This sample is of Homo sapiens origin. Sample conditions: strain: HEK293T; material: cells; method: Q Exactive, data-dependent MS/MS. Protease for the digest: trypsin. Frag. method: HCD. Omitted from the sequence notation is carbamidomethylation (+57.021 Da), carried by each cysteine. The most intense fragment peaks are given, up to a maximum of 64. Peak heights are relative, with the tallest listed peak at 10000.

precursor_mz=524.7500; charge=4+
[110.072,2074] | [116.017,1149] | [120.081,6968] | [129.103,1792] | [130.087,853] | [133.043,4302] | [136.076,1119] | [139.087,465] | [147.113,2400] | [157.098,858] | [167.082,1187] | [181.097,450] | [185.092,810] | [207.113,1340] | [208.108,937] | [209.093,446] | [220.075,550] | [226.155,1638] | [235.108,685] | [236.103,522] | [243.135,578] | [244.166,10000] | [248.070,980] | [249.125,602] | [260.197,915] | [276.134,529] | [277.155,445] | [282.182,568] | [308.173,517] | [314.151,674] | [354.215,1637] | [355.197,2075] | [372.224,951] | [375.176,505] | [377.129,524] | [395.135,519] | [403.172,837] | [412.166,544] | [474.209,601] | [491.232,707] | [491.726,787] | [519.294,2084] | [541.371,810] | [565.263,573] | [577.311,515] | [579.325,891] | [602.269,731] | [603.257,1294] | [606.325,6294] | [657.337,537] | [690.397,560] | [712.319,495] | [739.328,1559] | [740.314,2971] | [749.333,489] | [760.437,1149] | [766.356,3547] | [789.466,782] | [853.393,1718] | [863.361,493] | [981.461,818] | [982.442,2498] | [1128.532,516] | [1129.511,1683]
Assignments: 110.072 is imm H, 120.081 is imm F, 129.103 is y_1-H2O, 130.087 is y_1-NH3, 133.043 is imm C(cam), 147.113 is y_1, 157.098 is PS-CO internal, 167.082 is PS-H2O internal, 185.092 is PS internal, 207.113 is SF-CO internal, 208.108 is b_2-H2O, 209.093 is b_2-NH3, 220.075 is SC-CO internal, 226.155 is y_2-H2O, 235.108 is SF internal, 243.135 is LE internal, 244.166 is y_2, 248.070 is SC internal, 276.134 is FQ internal, 354.215 is y_3-H2O, 355.197 is y_3-NH3, 372.224 is y_3, 403.172 is b_4-NH3, 474.209 is b_5-NH3, 491.232 is b_5, 491.726 is b_9-NH3++, 519.294 is y_4, 565.263 is b_10-NH3++, 602.269 is b_6-H2O, 603.257 is b_6-NH3, 606.325 is y_5, 739.328 is b_7-H2O, 740.314 is b_7-NH3, 749.333 is y_6-NH3, 766.356 is y_6, 853.393 is y_7, 981.461 is b_9-H2O, 982.442 is b_9-NH3, 1128.532 is b_10-H2O, 1129.511 is b_10-NH3
Proposed sequence: QPGHAEHLEFPSCSFQPK (confidence 90%)
Modifications: only the fixed ones
Elemental formula: C93H134N26O28S
Calculated mass: 2094.9582 Da
Mass error: +6.1 ppm
Bonds covered: 8 of 17
Residues whose order the peaks leave open: Q1-A5, E6-P11